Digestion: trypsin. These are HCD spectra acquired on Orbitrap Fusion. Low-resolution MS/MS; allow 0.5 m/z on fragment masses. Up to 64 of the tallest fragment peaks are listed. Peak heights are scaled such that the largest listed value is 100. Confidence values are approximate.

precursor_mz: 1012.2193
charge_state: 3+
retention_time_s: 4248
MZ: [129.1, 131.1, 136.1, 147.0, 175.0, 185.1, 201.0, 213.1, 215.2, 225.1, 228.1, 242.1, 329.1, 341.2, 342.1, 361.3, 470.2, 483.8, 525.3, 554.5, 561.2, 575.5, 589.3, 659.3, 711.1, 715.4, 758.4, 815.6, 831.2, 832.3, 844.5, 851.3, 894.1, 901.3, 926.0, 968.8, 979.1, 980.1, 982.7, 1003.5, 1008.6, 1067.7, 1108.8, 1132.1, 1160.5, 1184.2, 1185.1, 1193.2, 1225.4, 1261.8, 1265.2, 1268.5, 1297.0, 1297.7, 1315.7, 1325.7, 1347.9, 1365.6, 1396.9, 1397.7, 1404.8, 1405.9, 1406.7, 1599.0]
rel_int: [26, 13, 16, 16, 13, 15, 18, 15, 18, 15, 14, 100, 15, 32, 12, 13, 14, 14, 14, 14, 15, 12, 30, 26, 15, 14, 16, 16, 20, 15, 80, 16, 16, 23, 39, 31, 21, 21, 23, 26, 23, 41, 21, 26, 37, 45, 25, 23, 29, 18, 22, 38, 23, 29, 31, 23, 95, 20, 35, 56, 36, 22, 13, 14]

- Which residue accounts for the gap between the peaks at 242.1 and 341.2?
  Gap: 99.1 | Match: valine (V) | Residue mass: 99.1

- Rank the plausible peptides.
  #1 IQVTGSEGELGIYPGHAPLLTAIKPGM(ox)IR | high

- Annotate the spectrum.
  136.1 [immonium Y], 175.0 [y1+], 225.1 [b2-NH3+], 242.1 [b2+], 341.2 [b3+], 589.3 [y5+], 715.4 [b7+], 758.4 [y14-H2O++], 844.5 [y16++], 901.3 [b9+ or y8+], 926.0 [y17++], 982.7 [y18++], 1067.7 [y20++ or b21++], 1132.1 [y21++], 1160.5 [y22++], 1225.4 [y23++], 1268.5 [y24++], 1297.7 [y25++], 1325.7 [y12+], 1347.9 [y26++], 1396.9 [y13+], 1397.7 [y27++]

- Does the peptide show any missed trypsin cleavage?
  No missed cleavages.

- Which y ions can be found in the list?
  y1, y5, y12, y13, y16, y17, y18, y21, y22, y23, y24, y25, y26 and y27.

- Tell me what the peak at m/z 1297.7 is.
  For m/z 1297.7, the assignment is y25++: the last 25 residues (GSEGELGIYPGHAPLLTAIKPGMIR), charge 2+.

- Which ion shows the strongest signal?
  Identity of m/z 242.1: b2+ - the first 2 residues (IQ), charge 1+.